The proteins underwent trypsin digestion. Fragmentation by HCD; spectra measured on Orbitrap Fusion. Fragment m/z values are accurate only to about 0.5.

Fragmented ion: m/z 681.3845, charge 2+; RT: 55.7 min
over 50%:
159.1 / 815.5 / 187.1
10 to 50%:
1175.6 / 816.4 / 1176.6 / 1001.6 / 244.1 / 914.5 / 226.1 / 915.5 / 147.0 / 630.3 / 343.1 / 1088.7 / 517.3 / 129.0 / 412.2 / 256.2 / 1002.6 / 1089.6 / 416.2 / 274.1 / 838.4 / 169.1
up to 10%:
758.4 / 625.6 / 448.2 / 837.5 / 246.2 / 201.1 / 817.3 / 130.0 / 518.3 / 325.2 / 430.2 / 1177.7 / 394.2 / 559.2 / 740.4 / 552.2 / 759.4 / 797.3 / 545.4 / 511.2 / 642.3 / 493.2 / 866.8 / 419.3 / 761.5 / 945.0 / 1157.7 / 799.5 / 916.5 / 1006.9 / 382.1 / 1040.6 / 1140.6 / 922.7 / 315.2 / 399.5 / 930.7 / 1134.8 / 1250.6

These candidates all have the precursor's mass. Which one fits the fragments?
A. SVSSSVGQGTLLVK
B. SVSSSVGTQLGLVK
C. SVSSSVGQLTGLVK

C, that is, SVSSSVGQLTGLVK. b and y ions matched to peaks: 12 for A, 12 for B and 14 for C.

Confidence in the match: firm, 99%
Annotated peaks: 129.0 -> y1-H2O, 147.0 -> y1, 159.1 -> a2, 169.1 -> b2-H2O, 187.1 -> b2, 246.2 -> y2 or a3, 256.2 -> b3-H2O, 274.1 -> b3, 343.1 -> b4-H2O, 416.2 -> y4, 430.2 -> b5-H2O, 448.2 -> b5, 517.3 -> y5, 630.3 -> y6, 740.4 -> y7-H2O, 758.4 -> y7, 815.5 -> y8, 816.4 -> y8 isotope, 914.5 -> y9, 1001.6 -> y10, 1002.6 -> y10 isotope, 1088.7 -> y11, 1157.7 -> y12-H2O, 1175.6 -> y12, 1176.6 -> y12 isotope